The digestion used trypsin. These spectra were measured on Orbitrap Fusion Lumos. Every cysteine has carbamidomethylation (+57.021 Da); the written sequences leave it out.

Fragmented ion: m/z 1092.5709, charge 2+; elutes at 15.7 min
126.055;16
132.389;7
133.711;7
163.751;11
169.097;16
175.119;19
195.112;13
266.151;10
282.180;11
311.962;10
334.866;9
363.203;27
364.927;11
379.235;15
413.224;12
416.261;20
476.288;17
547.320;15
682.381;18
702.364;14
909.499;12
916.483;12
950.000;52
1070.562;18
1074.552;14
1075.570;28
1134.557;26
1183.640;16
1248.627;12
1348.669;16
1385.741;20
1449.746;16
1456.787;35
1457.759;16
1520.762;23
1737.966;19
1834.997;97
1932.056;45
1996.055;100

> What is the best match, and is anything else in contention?
TSPPPAIATTIAM[Oxidation]TLGNDLQR
Confidence: 99%

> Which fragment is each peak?
175.119  y1
416.261  y3
702.364  y6
916.483  y8
1134.557  y10
1348.669  y12
1449.746  y13
1520.762  y14
950.000  y18 2+
1996.055  y19
1070.562  y10-CH4SO
1183.640  y11-CH4SO
1385.741  y13-CH4SO
1834.997  y18-CH4SO
1932.056  y19-CH4SO
266.151  internal-PPA
282.180  internal-PAI
363.203  internal-PPPA
379.235  internal-PPAI
476.288  internal-PPPAI
547.320  internal-PPPAIA

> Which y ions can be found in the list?
y1, y3, y6, y8, y10, y12, y13, y14, y18 and y19.

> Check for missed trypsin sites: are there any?
Zero.

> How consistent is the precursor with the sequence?
Calculation gives m/z 1092.5701, hence an error of +0.7 ppm.